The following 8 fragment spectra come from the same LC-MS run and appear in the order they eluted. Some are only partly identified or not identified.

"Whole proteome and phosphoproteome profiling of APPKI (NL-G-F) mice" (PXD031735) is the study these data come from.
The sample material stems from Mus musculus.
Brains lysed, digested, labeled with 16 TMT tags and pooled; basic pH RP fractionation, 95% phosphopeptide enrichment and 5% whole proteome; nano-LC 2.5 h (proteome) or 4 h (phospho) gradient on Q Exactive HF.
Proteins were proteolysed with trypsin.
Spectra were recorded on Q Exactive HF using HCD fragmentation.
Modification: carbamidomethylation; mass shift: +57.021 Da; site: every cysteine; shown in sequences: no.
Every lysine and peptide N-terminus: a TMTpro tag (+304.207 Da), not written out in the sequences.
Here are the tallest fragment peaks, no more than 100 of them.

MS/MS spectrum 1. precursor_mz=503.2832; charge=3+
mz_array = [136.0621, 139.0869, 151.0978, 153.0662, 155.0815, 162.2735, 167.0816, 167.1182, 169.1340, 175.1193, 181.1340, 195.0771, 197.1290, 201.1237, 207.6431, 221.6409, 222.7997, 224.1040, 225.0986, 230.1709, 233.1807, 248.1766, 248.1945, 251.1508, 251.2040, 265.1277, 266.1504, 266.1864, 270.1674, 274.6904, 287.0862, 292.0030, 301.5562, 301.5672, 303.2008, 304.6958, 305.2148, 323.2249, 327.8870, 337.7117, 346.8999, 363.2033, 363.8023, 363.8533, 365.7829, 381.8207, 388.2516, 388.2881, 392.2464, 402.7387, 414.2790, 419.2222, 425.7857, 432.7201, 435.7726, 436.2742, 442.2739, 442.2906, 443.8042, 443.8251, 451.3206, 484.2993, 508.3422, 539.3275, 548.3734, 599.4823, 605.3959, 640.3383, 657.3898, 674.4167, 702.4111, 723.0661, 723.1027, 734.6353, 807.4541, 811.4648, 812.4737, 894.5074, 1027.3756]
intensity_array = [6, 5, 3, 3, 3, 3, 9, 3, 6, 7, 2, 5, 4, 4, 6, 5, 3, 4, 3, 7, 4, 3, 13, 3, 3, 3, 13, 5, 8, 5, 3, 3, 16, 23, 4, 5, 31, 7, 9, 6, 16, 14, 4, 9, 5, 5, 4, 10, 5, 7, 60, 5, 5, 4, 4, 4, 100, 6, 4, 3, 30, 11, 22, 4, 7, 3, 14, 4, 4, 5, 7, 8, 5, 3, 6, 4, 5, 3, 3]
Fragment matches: 451.3206 [y1 +K]; 508.3422 [y2 +G]; 605.3959 [y3 +P]; 303.2008 [y3++]; 442.2739 [b1 +H]; 221.6409 [b1++]; 539.3275 [b2 +P]; 270.1674 [b2++]; 674.4167 [y4-H3PO4]; 337.7117 [y4-H3PO4++]; 435.7726 [y6-H3PO4++]; 484.2993 [y7-H3PO4++]; 402.7387 [b5-H3PO4++]; 414.2790 [a1]; 155.0815 [int. PG]; 169.1340 [int. PV-CO]; 197.1290 [int. PV]; 305.2148 [cleaved tag]; 436.2742 [y6-H3PO4++ M+1]
Proposed peptide: HPPVS[Phospho]PGK selected as M+1
Conf.: high
Theoretical neutral mass: 1505.8253 Da
Intensity explained: 48%

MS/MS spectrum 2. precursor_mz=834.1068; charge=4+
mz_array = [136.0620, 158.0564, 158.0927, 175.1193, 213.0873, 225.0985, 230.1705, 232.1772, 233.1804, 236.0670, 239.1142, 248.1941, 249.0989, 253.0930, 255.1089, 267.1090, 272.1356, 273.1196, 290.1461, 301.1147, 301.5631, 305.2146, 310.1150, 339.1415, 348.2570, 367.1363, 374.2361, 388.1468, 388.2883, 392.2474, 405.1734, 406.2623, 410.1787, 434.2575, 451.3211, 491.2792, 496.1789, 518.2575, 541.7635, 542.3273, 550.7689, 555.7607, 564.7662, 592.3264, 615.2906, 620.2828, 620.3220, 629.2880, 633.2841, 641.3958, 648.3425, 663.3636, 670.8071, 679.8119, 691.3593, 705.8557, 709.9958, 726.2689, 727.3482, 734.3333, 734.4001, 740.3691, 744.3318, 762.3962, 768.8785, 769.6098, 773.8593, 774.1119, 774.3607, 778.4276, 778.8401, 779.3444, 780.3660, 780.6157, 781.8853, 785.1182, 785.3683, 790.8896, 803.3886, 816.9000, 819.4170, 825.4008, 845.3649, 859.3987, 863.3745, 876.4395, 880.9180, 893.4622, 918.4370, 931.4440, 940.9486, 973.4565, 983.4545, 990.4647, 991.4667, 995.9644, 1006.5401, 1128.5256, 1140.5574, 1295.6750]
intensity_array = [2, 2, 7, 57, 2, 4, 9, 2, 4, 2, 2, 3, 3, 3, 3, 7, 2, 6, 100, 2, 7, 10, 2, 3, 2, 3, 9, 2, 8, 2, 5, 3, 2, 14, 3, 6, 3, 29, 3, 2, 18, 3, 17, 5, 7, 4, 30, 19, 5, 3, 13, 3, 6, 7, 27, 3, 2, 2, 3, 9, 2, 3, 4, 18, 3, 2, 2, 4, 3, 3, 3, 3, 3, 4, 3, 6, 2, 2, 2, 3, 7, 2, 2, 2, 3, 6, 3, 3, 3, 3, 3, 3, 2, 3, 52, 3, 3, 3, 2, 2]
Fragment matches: 175.1193 [y1 +R]; 290.1461 [y2 +D]; 405.1734 [y3 +D]; 518.2575 [y4 +I]; 633.2841 [y5 +D]; 734.3333 [y6 +T]; 863.3745 [y7 +E]; 1295.6750 [y8 +K]; 648.3425 [y8++]; 705.8557 [y9++ +D]; 434.2575 [b1 +E]; 491.2792 [b2 +G]; 620.3220 [b3 +E]; 691.3593 [b4 +A]; 762.3962 [b5 +A]; 819.4170 [b6 +G]; 876.4395 [b7 +G]; 991.4667 [b8 +D]; 1128.5256 [b9 +H]; 564.7662 [b9++]; 629.2880 [b10++ +E]; 679.8119 [b11++ +T]; 744.3318 [b12++ +E]; 158.0927 [y1-NH3]; 272.1356 [y2-H2O]; 273.1196 [y2-NH3]; 388.1468 [y3-NH3]; 845.3649 [y7-H2O]; 740.3691 [y10-H3PO4++]; 790.8896 [y11-H3PO4++]; 973.4565 [b8-H2O]; 555.7607 [b9-H2O++]; 620.2828 [b10-H2O++]; 670.8071 [b11-H2O++]; 778.8401 [b13-H3PO4++]; 406.2623 [a1]; 592.3264 [a3]; 663.3636 [a4]; 734.4001 [a5]; 225.0985 [int. DH-CO]; 239.1142 [int. HE-CO]; 249.0989 [int. HE-H2O]; 253.0930 [int. DH]; 267.1090 [int. HE]; 301.1147 [int. AGGD]; 310.1150 [int. GDH]; 367.1363 [int. GGDH]; 778.4276 [int. DKET]; 305.2146 [cleaved tag]; 779.3444 [b13-H3PO4++ M+1]
Proposed peptide: EGEAAGGDHETES[Phospho]TS[Phospho]DKETDIDDR selected as M+1
Conf.: medium
Close rivals: EGEAAGGDHET[Phospho]ESTS[Phospho]DKETDIDDR selected as M+1 (very low); EGEAAGGDHETES[Phospho]T[Phospho]SDKETDIDDR selected as M+1 (very low)
Too few site-determining ions to place the modification firmly.

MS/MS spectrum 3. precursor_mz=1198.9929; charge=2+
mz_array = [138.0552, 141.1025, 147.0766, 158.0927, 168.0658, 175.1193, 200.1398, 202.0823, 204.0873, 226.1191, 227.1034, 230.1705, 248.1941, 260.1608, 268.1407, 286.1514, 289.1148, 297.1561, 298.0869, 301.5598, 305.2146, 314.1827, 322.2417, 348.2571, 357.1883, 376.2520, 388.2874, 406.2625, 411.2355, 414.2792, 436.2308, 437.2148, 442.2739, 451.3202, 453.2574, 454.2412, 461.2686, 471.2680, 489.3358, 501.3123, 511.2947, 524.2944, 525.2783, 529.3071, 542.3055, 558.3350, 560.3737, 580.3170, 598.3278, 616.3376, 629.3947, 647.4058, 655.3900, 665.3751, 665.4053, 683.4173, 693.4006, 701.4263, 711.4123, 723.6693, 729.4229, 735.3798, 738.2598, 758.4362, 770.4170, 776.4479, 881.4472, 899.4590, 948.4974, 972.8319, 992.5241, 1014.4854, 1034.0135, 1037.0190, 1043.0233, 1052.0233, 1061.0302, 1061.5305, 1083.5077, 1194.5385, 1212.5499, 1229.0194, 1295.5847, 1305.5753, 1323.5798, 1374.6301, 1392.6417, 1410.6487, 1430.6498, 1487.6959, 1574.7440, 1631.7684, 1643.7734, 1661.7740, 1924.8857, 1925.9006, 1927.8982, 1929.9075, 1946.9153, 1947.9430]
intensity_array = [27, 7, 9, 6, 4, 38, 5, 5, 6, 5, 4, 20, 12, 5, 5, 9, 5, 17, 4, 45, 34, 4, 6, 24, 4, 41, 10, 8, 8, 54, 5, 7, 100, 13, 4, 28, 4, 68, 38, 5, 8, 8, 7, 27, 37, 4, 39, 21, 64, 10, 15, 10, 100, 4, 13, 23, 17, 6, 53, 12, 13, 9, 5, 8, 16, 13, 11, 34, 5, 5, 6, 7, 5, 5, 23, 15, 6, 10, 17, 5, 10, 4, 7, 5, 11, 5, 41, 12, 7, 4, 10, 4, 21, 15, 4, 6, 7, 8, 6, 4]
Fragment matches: 175.1193 [y1 +R]; 471.2680 [y4 +PAQ]; 542.3055 [y5 +A]; 655.3900 [y6 +I]; 770.4170 [y7 +D]; 899.4590 [y8 +E]; 1014.4854 [y9 +D]; 442.2739 [b1 +H]; 529.3071 [b2 +S]; 158.0927 [y1-NH3]; 286.1514 [y2-NH3]; 357.1883 [y3-NH3]; 453.2574 [y4-H2O]; 454.2412 [y4-NH3]; 525.2783 [y5-NH3]; 881.4472 [y8-H2O]; 1083.5077 [y10-H3PO4]; 1212.5499 [y11-H3PO4]; 511.2947 [b2-H2O]; 598.3278 [b3-H3PO4]; 711.4123 [b4-H3PO4]; 414.2792 [a1]; 501.3123 [a2]; 297.1561 [int. PAQ]; 305.2146 [cleaved tag]
Proposed peptide: HSS[Phospho]LPT[Phospho]ES[Phospho]DEDIAPAQR
Conf.: low

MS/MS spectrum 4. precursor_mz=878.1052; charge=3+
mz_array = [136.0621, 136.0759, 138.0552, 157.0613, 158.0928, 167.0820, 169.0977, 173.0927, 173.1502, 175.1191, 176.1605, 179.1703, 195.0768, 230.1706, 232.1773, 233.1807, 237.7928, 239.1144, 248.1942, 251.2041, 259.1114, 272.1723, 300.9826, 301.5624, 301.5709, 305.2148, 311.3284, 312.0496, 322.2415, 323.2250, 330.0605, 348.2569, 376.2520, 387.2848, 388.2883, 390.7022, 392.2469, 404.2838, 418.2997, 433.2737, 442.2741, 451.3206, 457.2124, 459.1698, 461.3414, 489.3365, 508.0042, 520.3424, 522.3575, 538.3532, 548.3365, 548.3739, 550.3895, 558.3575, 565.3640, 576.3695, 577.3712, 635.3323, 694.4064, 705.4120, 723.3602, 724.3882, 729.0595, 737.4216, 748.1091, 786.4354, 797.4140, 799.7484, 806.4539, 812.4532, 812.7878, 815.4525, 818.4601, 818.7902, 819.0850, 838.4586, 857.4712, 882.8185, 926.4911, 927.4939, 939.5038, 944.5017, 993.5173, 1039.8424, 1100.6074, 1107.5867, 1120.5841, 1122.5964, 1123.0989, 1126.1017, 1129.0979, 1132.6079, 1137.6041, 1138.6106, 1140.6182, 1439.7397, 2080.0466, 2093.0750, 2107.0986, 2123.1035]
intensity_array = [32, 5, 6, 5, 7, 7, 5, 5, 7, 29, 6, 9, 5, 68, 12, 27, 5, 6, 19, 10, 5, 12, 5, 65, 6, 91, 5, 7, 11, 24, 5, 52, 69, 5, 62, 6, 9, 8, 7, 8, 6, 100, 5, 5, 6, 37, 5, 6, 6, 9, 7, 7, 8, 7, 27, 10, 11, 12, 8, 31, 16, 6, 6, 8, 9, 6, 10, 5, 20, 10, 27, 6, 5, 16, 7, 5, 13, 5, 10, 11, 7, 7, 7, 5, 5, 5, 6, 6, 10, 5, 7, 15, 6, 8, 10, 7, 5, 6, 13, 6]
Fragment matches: 451.3206 [y1 +K]; 565.3640 [y2 +N]; 694.4064 [y3 +E]; 857.4712 [y4 +Y]; 944.5017 [y5 +S]; 376.2520 [b1 +A]; 489.3365 [b2 +L]; 576.3695 [b3 +S]; 705.4120 [b4 +E]; 806.4539 [b5 +T]; 548.3365 [y2-NH3]; 926.4911 [y5-H2O]; 737.4216 [y7-NH3++]; 558.3575 [b3-H2O]; 348.2569 [a1]; 461.3414 [a2]; 548.3739 [a3]; 812.4532 [int. KSYE]; 136.0759 [imm. Y]; 305.2148 [cleaved tag]; 577.3712 [b3 M+1]; 927.4939 [y5-H2O M+1]
Proposed peptide: ALSETS[Phospho]S[Phospho]NKSYENK selected as M+2
Conf.: medium
Close rivals: ALSETS[Phospho]SNKS[Phospho]YENK selected as M+2 (very low); ALSETSS[Phospho]NKS[Phospho]YENK selected as M+2 (very low); ALSET[Phospho]S[Phospho]SNKSYENK selected as M+2 (very low)
Too few site-determining ions to place the modification firmly.

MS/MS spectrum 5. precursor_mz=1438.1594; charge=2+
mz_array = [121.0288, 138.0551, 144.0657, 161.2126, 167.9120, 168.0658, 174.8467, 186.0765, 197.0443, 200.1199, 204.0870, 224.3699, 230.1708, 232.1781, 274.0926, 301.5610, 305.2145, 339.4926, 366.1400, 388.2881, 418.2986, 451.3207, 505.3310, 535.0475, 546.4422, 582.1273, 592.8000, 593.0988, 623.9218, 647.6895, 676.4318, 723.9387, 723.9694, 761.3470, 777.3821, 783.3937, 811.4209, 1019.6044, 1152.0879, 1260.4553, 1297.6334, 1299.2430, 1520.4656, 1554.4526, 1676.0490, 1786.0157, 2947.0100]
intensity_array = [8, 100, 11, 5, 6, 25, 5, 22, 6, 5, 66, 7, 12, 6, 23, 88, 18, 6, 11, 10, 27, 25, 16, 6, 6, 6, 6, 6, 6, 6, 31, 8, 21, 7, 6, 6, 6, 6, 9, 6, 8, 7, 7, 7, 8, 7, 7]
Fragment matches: 451.3207 [y1 +K]; 676.4318 [y4 +PGA]; 418.2986 [b1 +L]; 505.3310 [b2 +S]; 305.2145 [cleaved tag]
Proposed peptide: LSVS[Phospho]SNDTQESGNSSGPS[Phospho]PGAK selected as M+1
Conf.: very low
Close rivals: LSVSSNDT[Phospho]QESGNSSGPS[Phospho]PGAK selected as M+1 (very low); LSVSSNDTQES[Phospho]GNSSGPS[Phospho]PGAK selected as M+1 (very low); LSVSS[Phospho]NDTQESGNSSGPS[Phospho]PGAK selected as M+1 (very low)
Too few site-determining ions to place the modification firmly.

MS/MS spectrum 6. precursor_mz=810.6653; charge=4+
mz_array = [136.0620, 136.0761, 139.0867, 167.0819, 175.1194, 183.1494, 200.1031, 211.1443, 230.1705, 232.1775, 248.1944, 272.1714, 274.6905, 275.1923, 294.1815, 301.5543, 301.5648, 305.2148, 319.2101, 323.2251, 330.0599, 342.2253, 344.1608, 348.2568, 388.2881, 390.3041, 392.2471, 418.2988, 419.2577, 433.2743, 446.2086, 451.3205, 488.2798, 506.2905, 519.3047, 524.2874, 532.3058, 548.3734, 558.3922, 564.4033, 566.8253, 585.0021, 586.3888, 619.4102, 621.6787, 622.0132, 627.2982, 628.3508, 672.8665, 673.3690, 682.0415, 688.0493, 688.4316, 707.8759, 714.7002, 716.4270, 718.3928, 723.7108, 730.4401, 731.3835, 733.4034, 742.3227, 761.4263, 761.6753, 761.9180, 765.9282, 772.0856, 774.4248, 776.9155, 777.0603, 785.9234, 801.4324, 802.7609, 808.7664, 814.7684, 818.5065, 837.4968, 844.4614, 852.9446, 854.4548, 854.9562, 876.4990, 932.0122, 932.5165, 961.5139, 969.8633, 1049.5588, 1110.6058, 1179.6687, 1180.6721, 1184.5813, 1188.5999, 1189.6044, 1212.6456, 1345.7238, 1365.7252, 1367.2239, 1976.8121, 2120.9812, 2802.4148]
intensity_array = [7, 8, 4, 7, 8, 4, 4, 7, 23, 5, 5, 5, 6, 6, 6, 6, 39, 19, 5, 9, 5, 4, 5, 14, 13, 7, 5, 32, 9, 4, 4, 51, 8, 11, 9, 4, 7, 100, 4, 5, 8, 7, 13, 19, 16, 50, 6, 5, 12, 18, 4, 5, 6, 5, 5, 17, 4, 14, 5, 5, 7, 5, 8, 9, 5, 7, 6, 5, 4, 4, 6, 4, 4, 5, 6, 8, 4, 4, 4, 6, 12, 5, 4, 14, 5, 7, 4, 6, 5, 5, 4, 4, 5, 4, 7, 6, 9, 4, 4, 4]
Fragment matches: 451.3205 [y1 +K]; 548.3734 [y2 +P]; 274.6905 [y2++]; 619.4102 [y3 +A]; 818.5065 [y5 +AQ]; 1179.6687 [y8 +PTY]; 419.2577 [b1 +N]; 506.2905 [b2 +S]; 716.4270 [b4 +PL]; 566.8253 [b7++ +PYR]; 672.8665 [b9++ +PD]; 730.4401 [y4-NH3]; 776.9155 [y11-H2O++]; 854.9562 [y12-H2O++]; 488.2798 [b2-H2O]; 688.4316 [a4]; 136.0761 [imm. Y]; 305.2148 [cleaved tag]; 275.1923 [y2++ M+1]; 673.3690 [b9++ M+1]; 1180.6721 [y8 M+1]
Proposed peptide: NSPLPYRPDS[Phospho]RPLT[Phospho]PTYAQAPK selected as M+2
Conf.: fairly high
Close rivals: NSPLPYRPDSRPLT[Phospho]PTY[Phospho]AQAPK selected as M+2 (very low)
Too few site-determining ions to place the modification firmly.
Theoretical neutral mass: 3236.6282 Da
Intensity explained: 36%

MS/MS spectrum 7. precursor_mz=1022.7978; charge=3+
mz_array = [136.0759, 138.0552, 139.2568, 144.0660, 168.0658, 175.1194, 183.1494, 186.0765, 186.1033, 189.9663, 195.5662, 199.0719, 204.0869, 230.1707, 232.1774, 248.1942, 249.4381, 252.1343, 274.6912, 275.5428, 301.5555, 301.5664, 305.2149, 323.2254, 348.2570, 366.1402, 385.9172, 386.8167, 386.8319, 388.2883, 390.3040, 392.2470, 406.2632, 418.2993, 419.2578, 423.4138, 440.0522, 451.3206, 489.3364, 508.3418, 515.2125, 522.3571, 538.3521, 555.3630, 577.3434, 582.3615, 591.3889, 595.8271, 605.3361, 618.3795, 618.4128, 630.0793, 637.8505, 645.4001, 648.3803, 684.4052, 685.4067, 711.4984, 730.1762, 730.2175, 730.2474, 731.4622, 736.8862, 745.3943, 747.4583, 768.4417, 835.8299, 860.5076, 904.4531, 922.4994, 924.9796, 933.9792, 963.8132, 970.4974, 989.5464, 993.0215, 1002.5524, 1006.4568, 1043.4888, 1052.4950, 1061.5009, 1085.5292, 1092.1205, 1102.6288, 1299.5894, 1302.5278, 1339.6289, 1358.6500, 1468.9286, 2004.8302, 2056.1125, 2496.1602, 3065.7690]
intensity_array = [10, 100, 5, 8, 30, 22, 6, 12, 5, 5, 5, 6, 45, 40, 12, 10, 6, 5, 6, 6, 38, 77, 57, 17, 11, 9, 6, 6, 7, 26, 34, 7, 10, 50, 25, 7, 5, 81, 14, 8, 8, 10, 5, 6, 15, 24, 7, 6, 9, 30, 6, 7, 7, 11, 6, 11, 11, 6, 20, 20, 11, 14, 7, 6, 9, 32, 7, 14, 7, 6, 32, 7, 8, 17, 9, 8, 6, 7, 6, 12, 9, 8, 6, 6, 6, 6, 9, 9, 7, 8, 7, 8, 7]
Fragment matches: 451.3206 [y1 +K]; 582.3615 [y2 +M]; 768.4417 [y3 +W]; 970.4974 [y5 +SD]; 1085.5292 [y6 +N[Deamidated]]; 418.2993 [b1 +I]; 489.3364 [b2 +A]; 618.3795 [b3 +E]; 731.4622 [b4 +L]; 860.5076 [b5 +E]; 989.5464 [b6 +E]; 637.8505 [b8++ +ER]; 745.3943 [b10++ +SQ]; 736.8862 [b10-NH3++]; 390.3040 [a1]; 305.2149 [cleaved tag]
Proposed peptide: IAELEEERSQGS[Phospho]T[Phospho]SN[Deamidated]SDWMK
Conf.: medium
Close rivals: IAELEEERSQGST[Phospho]S[Phospho]NSDWMK selected as M+1 (very low); IAELEEERSQGS[Phospho]TS[Phospho]NSDWMK selected as M+1 (very low); IAELEEERSQGS[Phospho]T[Phospho]SNSDWMK selected as M+1 (very low)

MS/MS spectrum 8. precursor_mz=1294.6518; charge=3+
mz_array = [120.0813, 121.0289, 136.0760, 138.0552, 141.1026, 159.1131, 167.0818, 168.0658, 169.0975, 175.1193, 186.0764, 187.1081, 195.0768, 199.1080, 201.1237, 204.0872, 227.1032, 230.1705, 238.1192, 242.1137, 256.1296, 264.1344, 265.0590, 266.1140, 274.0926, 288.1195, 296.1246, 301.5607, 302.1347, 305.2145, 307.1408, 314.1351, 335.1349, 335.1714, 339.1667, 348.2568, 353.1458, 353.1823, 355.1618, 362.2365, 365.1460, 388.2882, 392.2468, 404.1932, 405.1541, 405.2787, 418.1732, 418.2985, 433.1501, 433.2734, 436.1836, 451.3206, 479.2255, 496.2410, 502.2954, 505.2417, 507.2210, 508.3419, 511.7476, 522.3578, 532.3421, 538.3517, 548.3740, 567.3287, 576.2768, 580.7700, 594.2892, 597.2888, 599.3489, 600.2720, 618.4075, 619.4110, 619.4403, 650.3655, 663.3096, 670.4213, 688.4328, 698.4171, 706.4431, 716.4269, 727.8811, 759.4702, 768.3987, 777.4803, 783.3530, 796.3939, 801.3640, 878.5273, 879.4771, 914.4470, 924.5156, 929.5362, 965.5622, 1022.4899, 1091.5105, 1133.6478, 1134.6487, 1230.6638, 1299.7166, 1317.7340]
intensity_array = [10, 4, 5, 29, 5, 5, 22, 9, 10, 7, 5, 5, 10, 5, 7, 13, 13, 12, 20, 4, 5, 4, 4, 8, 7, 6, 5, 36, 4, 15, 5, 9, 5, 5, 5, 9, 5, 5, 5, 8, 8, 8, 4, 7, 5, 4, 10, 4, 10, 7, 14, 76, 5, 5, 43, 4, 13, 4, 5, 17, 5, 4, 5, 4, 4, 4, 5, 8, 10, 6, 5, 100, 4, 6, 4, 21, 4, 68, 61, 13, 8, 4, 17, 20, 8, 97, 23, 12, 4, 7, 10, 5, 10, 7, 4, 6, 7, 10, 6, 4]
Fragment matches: 451.3206 [y1 +K]; 522.3578 [y2 +A]; 619.4110 [y3 +P]; 706.4431 [y4 +S]; 777.4803 [y5 +A]; 878.5273 [y6 +T]; 965.5622 [y7 +S]; 1133.6478 [y9 +PA]; 567.3287 [y9++]; 362.2365 [b1 +G]; 433.2734 [b2 +A]; 600.2720 [b3 +S[Phospho]]; 796.3939 [b5 +PV]; 1022.4899 [b7 +PE]; 688.4328 [y4-H2O]; 759.4702 [y5-H2O]; 1299.7166 [y11-H3PO4]; 650.3655 [y11-H3PO4++]; 502.2954 [b3-H3PO4]; 599.3489 [b4-H3PO4]; 698.4171 [b5-H3PO4]; 924.5156 [b7-H3PO4]; 1091.5105 [b8-H2O]; 405.2787 [a2]; 768.3987 [a5]; 141.1026 [int. AP-CO]; 159.1131 [int. SV-CO]; 169.0975 [int. AP]; 187.1081 [int. SV]; 199.1080 [int. PE-CO]; 201.1237 [int. SL]; 227.1032 [int. PE]; 238.1192 [int. PAS-H2O]; 256.1296 [int. PAS]; 265.0590 [int. S[Phospho]P]; 288.1195 [int. TAD]; 296.1246 [int. PES-H2O]; 302.1347 [int. SVD]; 314.1351 [int. PES]; 433.1501 [int. APS[Phospho]P]; 597.2888 [int. PVPESS]; 120.0813 [imm. F]; 305.2145 [cleaved tag]; 1134.6487 [y9 M+1]
Proposed peptide: GAS[Phospho]PVPESSLTADLLSVDAFAAPS[Phospho]PASTASPAK selected as M+1
Conf.: very low
Close rivals: GAS[Phospho]PVPES[Phospho]SLTADLLSVDAFAAPSPASTASPAK selected as M+1 (very low); GAS[Phospho]PVPESS[Phospho]LTADLLSVDAFAAPSPASTASPAK selected as M+1 (very low); GAS[Phospho]PVPESSLTADLLS[Phospho]VDAFAAPSPASTASPAK selected as M+1 (very low)
Too few site-determining ions to place the modification firmly.